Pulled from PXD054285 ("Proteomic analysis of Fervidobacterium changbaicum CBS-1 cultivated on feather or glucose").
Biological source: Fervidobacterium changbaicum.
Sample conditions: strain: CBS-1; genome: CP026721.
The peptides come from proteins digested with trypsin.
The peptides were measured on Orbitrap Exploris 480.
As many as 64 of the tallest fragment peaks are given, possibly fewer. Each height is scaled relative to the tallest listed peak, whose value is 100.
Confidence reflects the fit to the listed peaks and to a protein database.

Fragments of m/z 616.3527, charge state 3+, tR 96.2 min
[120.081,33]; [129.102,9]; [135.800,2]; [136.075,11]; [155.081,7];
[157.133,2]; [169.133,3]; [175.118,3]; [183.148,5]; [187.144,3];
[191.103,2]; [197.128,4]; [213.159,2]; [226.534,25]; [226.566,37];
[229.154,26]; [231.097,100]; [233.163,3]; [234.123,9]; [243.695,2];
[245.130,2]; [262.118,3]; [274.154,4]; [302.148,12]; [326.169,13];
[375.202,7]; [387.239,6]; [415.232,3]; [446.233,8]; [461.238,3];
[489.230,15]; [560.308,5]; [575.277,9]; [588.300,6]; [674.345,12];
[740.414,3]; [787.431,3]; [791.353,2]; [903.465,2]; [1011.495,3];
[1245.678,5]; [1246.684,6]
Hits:
1. NFIVKPITFLVEAAER (0.99)
Elemental formula: C87H139N21O23
Calculated mass: 1846.0353 Da
Mass error: +0.5 ppm
Cleavages seen: 8 of 15
From protein: Methyl-accepting chemotaxis protein (CBS1_09225, A0ABX5QUQ0)
Location: 304-319
Organism: Fervidobacterium changbaicum
Neutral mass: 1846.036 Da
Order not fixed by the main ion series: N1-F2, V4-K5, P6-F9, A13-E15
Labelled peaks: y1+ +R = 175.118 | y4+ +AAE = 446.233 | y5+ +E = 575.277 | y6+ +V = 674.345 | y7+ +L = 787.431 | y11+ = 1245.678 | b2+ +NF = 262.118 | b3+ +I = 375.202 | a2+ = 234.123 | imm F = 120.081 | y11+ isotope = 1246.684